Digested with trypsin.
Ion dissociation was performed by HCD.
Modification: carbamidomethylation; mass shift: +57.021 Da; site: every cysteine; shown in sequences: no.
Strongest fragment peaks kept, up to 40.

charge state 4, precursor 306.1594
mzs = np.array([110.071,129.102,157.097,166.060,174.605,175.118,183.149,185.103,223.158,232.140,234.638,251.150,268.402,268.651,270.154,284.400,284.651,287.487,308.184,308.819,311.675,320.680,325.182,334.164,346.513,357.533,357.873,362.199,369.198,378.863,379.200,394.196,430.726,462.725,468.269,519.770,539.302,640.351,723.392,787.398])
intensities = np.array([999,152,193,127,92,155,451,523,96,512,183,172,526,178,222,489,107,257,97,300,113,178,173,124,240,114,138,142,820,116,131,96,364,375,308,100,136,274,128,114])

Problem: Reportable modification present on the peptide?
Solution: Yes, oxidation on M5.

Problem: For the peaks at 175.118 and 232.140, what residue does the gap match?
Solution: The interval measures 57.022 and matches glycine (G), residue mass 57.021.

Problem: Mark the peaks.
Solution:
ion	m/z
H immonium	110.071
a2	157.097
y1	175.118
y3++	185.103
y2	232.140
y4++	234.638
LH internal	251.150
y5++	270.154
y10++++	284.400
y10++++ isotope	284.651
y8+++	308.819
y6-H2O++	311.675
y6++	320.680
y9+++	346.513
y7-CH4SO++	362.199
y3	369.198
y10+++	378.863
y10+++ isotope	379.200
y7++	394.196
y8-CH4SO++	430.726
y8++	462.725
y4	468.269
y5	539.302
y6	640.351
y7-CH4SO	723.392
y7	787.398

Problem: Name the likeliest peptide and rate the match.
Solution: SPLHM[Oxidation]TAVHGR (secure, 99%)